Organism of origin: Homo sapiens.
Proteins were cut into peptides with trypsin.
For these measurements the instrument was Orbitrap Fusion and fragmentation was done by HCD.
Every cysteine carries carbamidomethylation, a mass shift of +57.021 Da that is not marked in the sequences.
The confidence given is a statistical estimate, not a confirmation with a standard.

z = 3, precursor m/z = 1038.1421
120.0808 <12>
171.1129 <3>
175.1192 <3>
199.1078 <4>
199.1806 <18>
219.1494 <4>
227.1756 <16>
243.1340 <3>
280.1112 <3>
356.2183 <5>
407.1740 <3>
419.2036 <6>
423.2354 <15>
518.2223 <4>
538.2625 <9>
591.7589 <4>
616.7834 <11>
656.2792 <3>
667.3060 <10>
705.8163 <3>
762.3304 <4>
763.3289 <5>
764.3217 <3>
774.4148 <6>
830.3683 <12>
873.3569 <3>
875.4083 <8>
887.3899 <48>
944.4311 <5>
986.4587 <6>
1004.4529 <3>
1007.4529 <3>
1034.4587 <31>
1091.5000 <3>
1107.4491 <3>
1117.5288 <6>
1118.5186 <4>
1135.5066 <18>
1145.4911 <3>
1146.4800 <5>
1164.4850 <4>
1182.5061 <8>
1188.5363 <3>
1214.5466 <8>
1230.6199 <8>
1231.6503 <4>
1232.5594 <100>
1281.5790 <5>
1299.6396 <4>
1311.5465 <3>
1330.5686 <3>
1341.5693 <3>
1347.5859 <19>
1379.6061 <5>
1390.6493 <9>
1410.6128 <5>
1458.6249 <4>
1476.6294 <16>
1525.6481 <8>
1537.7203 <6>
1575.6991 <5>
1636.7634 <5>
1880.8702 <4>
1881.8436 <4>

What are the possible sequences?
ILEPSPHPDMLCFVEDPTFGYEDFTR
Estimated probability: 0.99
Other candidates: -

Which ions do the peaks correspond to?
imm F 120.08
internal PT-28 171.11
y1 175.12
internal PT 199.11
a2 199.18
b2 227.18
internal LE 243.13
b3 356.22
y6-17(2+) 407.17
internal PSPH 419.20
y3 423.24
y4 538.26
y10(2+) 616.78
y5 667.31
b7 774.41
y6 830.37
y7 887.39
y8 1034.46
b10 1117.53
y9 1135.51
y10-18 1214.55
b11 1230.62
y10 1232.56
y22(2+) 1330.57
y11 1347.59
b12 1390.65
y12-18 1458.62
y12 1476.63
b13 1537.72
y13 1575.70
b16 1880.87

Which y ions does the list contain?
y1, y3, y4, y5, y6, y7, y8, y9, y10, y11, y12, y13 and y22.